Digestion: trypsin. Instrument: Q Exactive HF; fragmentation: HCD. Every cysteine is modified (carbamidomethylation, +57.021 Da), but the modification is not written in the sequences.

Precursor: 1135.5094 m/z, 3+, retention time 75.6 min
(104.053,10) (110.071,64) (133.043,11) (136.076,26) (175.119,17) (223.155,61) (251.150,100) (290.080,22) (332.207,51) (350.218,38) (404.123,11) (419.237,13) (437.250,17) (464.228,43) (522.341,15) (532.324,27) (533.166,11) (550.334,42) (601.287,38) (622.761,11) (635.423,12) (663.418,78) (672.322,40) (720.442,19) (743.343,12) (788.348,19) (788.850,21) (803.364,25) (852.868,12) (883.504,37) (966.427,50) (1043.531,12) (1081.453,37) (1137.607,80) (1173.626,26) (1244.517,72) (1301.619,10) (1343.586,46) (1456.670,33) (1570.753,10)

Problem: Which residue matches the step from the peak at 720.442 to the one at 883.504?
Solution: The interval measures 163.062 and matches tyrosine (Y), residue mass 163.063.

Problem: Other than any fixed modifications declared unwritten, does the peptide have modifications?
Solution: Negative.

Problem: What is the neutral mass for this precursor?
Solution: 3403.506 Da; that is (m/z − 1.00728) times 3.

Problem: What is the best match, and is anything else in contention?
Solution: HLVSLIGYCEENCEMILVYDYMAHGTMR
Estimated confidence: confident
Not ruled out: -

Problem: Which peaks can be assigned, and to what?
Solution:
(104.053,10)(imm(M)) (110.071,64)(imm(H)) (133.043,11)(imm(C(cam))) (136.076,26)(imm(Y)) (175.119,17)(y1) (223.155,61)(a2) (251.150,100)(b2) (290.080,22)(CE internal) (332.207,51)(?) (350.218,38)(b3) (404.123,11)(ENC internal) (419.237,13)(b4-H2O) (437.250,17)(b4) (464.228,43)(y4) (522.341,15)(a5) (532.324,27)(b5-H2O) (533.166,11)(CEEN internal) (550.334,42)(b5) (601.287,38)(y5) (622.761,11)(y10 2+) (635.423,12)(a6) (663.418,78)(b6) (672.322,40)(y6) (720.442,19)(b7) (743.343,12)(?) (788.348,19)(b13 2+) (788.850,21)(b13 2+ 13C) (803.364,25)(y7) (852.868,12)(b14 2+) (883.504,37)(b8) (966.427,50)(y8) (1043.531,12)(b9) (1081.453,37)(y9) (1137.607,80)(?) (1173.626,26)(?) (1244.517,72)(y10) (1301.619,10)(b11) (1343.586,46)(y11) (1456.670,33)(y12) (1570.753,10)(?)

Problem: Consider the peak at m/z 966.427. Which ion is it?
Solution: Ion: y8. m/z: 966.427. Corresponds to the last 8 residues (YMAHGTMR), charge 1+.

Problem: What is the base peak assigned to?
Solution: m/z 251.150 is due to b2, that is, the first 2 residues (HL), charge 1+.

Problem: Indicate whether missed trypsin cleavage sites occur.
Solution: There are none.